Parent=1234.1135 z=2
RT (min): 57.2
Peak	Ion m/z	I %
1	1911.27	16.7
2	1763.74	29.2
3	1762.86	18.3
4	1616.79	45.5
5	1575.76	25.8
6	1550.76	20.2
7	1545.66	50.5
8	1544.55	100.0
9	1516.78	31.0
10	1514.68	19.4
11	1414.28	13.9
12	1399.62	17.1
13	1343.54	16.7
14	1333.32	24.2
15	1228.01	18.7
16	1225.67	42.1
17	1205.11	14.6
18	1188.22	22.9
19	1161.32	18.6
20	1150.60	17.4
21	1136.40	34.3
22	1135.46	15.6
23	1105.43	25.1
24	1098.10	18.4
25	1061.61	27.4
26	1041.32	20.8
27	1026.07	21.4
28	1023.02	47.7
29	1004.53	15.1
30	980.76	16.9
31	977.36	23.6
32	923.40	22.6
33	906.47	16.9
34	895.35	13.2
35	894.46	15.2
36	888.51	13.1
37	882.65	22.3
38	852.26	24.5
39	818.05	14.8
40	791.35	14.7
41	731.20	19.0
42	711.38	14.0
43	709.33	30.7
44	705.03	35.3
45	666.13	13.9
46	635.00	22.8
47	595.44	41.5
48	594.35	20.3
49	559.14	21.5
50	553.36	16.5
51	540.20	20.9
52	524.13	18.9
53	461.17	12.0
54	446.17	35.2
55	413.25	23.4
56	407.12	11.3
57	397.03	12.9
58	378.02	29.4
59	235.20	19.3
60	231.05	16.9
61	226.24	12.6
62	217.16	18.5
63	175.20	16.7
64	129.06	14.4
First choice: AGAQTEFFAPNIDQMHVVNHIK, 0.90
PTMs: none
Chemical formula: C110H167N31O32S
Mass error: +0.4 ppm
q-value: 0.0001
Observed mass: 2466.212 Da
Marked peaks: {"b2+ or y1-H2O+": 129.06, "y3+": 397.03, "b6-H2O+": 540.20, "b7+": 705.03, "y6+": 709.33, "b8+": 852.26, "b9+": 923.40, "y8+": 977.36, "y18-H2O++": 1061.61, "y9+": 1105.43, "y11+": 1333.32, "y13+": 1544.55, "y13+ iso1": 1545.66, "y15+": 1762.86}

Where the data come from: This one is from Xenopus laevis. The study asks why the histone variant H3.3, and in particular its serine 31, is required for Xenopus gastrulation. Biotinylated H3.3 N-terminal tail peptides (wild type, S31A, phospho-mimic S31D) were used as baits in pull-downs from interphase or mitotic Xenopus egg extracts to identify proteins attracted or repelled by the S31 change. Experimental condition: material: egg extract; extract: biotinylated H3.3 N-terminal tail peptide pull-down, streptavidin beads. Proteolysis was carried out with trypsin. Instrument: Orbitrap Fusion; fragmentation: HCD. MS2 resolution: low (0.5 m/z tolerance).